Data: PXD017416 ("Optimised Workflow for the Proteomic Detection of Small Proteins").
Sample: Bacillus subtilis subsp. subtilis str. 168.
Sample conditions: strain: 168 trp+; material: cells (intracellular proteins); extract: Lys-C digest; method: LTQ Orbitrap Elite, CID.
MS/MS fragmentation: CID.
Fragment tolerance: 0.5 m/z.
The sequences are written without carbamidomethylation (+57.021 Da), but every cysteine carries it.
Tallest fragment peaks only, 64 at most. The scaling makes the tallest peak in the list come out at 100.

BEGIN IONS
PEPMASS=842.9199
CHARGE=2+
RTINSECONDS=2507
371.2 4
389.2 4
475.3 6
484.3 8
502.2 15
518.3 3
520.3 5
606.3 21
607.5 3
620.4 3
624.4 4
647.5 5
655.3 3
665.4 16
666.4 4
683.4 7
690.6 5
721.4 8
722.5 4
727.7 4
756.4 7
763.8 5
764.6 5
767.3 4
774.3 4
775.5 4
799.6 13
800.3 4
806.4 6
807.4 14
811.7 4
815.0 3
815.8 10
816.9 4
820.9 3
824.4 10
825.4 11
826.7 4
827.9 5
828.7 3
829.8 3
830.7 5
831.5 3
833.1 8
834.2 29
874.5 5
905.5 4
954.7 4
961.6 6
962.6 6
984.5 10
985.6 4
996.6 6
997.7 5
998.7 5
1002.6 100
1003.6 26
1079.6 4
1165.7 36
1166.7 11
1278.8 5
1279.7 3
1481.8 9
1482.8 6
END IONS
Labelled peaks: y4 475.3 | y5 +M 606.3 | y6 +D 721.4 | y8 +AI 905.5 | y9 +P 1002.6 | y10 +Y 1165.7 | y11 +L 1278.8 | y12²⁺ +T 690.6 | y14²⁺ +AF 799.6 | b5 520.3 | b6 +Y 683.4 | b10 1079.6 | b13 +MRN(+0.98) 1481.8 | y9-H2O 984.5 | b4-H2O 389.2 | b6-H2O 665.4 | a6 655.3 | b5-H2O or y9²⁺ 502.2 | p-H2O²⁺ 834.2 | y5+i 607.5 | b6-H2O+i 666.4 | y6+i 722.5 | y9-H2O+i 985.6 | y9+i 1003.6 | y10+i 1166.7 | y11+i 1279.7 | b13+i 1482.8
Peptide: SAFTLYPAIDMRN(+0.98)GK
Reliability: probable, 95%
Matched intensity: 65%; Protein: 1-(5-phosphoribosyl)-5-[(5-phosphoribosylamino)methylideneamino] imidazole-4-carboxamide isomerase (hisA, O35006); Order not shown by the fragments: A2-F3, A8-I9, R12-N13, G14-K15